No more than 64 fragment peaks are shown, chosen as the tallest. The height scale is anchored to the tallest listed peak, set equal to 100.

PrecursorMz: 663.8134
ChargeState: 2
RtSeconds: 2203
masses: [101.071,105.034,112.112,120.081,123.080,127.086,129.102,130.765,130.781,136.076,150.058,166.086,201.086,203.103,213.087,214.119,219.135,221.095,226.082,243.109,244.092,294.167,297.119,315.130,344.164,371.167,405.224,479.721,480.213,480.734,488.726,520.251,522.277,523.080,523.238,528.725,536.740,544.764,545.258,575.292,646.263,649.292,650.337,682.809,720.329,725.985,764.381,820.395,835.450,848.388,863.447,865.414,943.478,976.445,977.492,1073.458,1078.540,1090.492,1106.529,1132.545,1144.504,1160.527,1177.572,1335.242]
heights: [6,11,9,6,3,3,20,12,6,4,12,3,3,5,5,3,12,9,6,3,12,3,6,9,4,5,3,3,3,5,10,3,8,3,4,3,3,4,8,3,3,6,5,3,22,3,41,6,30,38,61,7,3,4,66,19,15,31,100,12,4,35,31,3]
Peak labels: 150.058 is y1, 221.095 is y2, 294.167 is b2, 522.277 is b4, 650.337 is b5, 764.381 is b6, 863.447 is b7, 977.492 is b8, 1106.529 is b9, 1177.572 is b10, 480.734 is b8-NH3²⁺, 544.764 is b9-H2O²⁺, 545.258 is b9-NH3²⁺, 835.450 is a7, 1078.540 is a9, 201.086 is int(EA), 214.119 is int(NV), 243.109 is int(QN), 244.092 is int(DQ), 297.119 is int(NEA-H2O), 315.130 is int(NEA), 101.071 is immonium Q
Best match: HRLDQNVNEAM
Confidence in the match: 99%
Other candidates: -
Elemental formula: C53H87N19O19S
Precursor mass error: -1.8 ppm
Intensity explained: 56%
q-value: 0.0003
Protein: Keratinocyte-associated transmembrane protein 2 (KCT2, Q8NC54)
Location: 244-254
Taxon: Homo sapiens
Precursor neutral mass: 1325.612 Da
Residues whose order the peaks leave open: H1-R2, L3-D4

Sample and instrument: Sampled organism(s): Homo sapiens. Sample details: material: lung tumor tissue; clinical group: non-small cell lung carcinoma; extract: MHC class I immunoprecipitation (W6/32), eluted peptides. Digestion protocol: none (no protease). The experiment used orbitrap as its mass spectrometer.